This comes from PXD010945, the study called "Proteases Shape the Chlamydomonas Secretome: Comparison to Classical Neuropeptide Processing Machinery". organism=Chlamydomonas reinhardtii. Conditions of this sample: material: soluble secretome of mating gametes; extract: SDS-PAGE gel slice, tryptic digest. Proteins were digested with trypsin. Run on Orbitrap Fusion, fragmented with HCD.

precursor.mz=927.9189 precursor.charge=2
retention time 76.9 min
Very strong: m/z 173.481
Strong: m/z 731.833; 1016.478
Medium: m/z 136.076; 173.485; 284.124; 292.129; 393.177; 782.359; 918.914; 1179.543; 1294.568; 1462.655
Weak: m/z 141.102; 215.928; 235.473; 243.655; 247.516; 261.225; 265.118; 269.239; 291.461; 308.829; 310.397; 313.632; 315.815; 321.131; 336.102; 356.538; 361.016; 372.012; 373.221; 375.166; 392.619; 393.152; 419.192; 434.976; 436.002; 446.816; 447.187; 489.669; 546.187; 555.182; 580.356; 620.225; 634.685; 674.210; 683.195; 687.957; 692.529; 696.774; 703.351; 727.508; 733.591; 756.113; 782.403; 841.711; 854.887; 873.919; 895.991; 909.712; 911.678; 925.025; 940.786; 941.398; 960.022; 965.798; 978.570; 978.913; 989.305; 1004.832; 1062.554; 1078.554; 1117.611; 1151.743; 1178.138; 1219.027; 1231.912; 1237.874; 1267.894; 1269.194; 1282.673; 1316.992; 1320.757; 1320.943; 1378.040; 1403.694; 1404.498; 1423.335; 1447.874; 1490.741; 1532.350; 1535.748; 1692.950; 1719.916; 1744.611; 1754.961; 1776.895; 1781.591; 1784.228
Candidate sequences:
1. AGYTPADYPSEAEWAAR, 0.90
PTMs: none
Elemental formula: C83H115N21O28
Error: +0.6 ppm
Matched intensity: 31%
Bonds covered: 6 of 16
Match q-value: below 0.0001
Precursor neutral mass: 1853.823 Da
Order not shown by the fragments: A1-Y3, P5-A6, P9-E11, A12-R17
Labelled peaks: 136.076 imm(Y); 284.124 int PAD; 292.129 b3; 375.166 b4-H2O; 393.177 b4; 419.192 int GYTP; 447.187 int PADY; 703.351 y6; 731.833 y13^2+; 782.359 y14^2+; 854.887 y15-H2O^2+; 918.914 parent-H2O^2+; 1016.478 y9; 1179.543 y10; 1294.568 y11; 1462.655 y13